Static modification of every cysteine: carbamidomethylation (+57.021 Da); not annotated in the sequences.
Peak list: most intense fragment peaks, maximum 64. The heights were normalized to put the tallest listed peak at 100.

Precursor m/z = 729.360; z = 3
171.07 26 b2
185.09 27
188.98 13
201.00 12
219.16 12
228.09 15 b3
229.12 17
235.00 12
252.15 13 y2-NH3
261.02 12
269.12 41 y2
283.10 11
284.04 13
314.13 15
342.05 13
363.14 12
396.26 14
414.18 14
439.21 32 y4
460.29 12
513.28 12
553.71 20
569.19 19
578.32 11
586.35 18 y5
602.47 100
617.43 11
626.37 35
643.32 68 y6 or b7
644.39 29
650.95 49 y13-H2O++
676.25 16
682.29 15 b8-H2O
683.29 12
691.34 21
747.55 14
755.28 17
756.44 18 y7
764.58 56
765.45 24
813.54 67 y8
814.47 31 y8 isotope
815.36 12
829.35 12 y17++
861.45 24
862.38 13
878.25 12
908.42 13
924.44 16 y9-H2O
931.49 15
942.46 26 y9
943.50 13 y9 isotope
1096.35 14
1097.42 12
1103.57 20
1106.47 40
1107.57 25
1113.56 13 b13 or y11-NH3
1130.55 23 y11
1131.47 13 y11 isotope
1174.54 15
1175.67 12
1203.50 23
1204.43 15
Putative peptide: GIGMGNIGPAGMGMEGIGFGINK(+8) (99%)
Modifications: a heavy SILAC label on K23; Molecular formula: C87[13C]6H152N24[15N]2O28S3; Intensity explained: 37%; Backbone bonds with an ion: 10 of 22; Protein match: Heterogeneous nuclear ribonucleoprotein M (HNRNPM, P52272); Residues: 323-345; Taxon: Homo sapiens

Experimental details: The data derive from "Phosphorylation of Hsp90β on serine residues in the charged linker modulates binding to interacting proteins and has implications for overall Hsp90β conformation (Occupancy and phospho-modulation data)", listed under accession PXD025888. The sample was sourced from Homo sapiens. Instrument of acquisition: Orbitrap Fusion. Fragment m/z values are accurate only to about 0.5.